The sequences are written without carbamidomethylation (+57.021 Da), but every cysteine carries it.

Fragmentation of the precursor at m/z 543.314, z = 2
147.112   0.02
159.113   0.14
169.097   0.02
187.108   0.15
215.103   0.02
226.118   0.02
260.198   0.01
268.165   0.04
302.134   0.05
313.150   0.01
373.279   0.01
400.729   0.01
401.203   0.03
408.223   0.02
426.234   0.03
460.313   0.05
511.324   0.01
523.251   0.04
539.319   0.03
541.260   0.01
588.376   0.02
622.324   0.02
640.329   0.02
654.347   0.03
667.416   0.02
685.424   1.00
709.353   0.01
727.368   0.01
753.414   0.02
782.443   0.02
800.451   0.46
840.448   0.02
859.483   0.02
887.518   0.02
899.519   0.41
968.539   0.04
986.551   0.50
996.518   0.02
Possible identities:
* VSVDPQSLLK [0.99]
PTMs: none; Elemental formula: C48H84N12O16; Monoisotopic mass: 1084.6128 Da; Matched intensity: 92%; Backbone bonds with an ion: 9 of 9; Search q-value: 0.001; Measured neutral mass: 1084.613 Da; Order not shown by the fragments: none
Identified fragments: y6+ (685.424) | y9+ (986.551) | y7+ (800.451) | y8+ (899.519) | b2+ (187.108) | a2+ (159.113) | y4+ (460.313) | internal-SVD (302.134) | b3-H2O+ (268.165) | y9-H2O+ (968.539) | internal-PQSL (426.234) | internal-PQSLL (539.319) | b4+ (401.203) | internal-VD (215.103) | y6-H2O+ (667.416) | y5+ (588.376) | internal-PQ (226.118) | y1+ (147.112) | y7-H2O+ (782.443) | b2-H2O+ (169.097) | y7++ (400.729) | internal-PQS (313.150) | y2+ (260.198) | y3+ (373.279)

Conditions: The specimen is from Schaalia odontolytica. The sample was digested using trypsin. Run on Orbitrap Fusion.